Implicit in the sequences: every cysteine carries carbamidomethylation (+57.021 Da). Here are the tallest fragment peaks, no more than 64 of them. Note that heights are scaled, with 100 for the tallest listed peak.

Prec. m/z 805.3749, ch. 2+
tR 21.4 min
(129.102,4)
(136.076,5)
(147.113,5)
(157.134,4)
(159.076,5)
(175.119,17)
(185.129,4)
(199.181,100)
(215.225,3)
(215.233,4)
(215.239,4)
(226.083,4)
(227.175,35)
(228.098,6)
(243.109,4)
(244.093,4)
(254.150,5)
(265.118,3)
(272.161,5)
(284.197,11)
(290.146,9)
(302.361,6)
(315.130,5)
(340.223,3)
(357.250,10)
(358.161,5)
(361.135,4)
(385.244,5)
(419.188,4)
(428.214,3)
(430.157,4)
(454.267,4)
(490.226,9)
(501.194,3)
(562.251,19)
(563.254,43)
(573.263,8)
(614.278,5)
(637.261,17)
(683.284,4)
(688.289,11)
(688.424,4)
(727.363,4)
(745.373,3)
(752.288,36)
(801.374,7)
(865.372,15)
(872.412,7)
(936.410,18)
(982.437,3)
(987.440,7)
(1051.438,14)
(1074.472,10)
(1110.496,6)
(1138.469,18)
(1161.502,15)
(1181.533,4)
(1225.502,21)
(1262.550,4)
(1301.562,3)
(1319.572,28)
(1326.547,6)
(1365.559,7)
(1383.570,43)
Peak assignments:
175.119: y1
290.146: y2
419.188: y3
490.226: y4
637.261: y5
752.288: y6
865.372: y7
936.410: y8
1051.438: y9
1138.469: y10
1225.502: y11
1326.547: y12
1383.570: y13
227.175: b2
284.197: b3
385.244: b4
745.373: b8
573.263: y5-CH4SO
688.289: y6-CH4SO
801.374: y7-CH4SO
872.412: y8-CH4SO
987.440: y9-CH4SO
1074.472: y10-CH4SO
1161.502: y11-CH4SO
1262.550: y12-CH4SO
1319.572: y13-CH4SO
1365.559: y13-H2O
683.284: y13-H2O++
454.267: b5-H2O
727.363: b8-H2O
199.181: a2
357.250: a4
157.134: internal AI-CO
159.076: internal GT
185.129: internal AI
254.150: internal IGT-H2O
272.161: internal IGT
361.135: internal SSDA
Leading candidate: IIGTSSDAIDM(ox)AEDR
Match confidence: 99%
Elemental formula: C64H108N18O28S; Calculated monoisotopic mass: 1608.7301 Da; Bond coverage: 13 of 14; Protein match: Carbamoyl phosphate synthase large chain (carB, A0AAN5KRW8); Position in protein: 658-672; Species: Legionella pneumophila

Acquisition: The specimen is from Legionella pneumophila. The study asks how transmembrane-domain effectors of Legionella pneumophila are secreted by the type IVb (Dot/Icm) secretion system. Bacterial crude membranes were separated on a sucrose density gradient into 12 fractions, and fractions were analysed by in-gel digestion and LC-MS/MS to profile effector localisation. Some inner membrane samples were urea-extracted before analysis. Protease: trypsin. MS instrument: Q Exactive | fragmentation: HCD.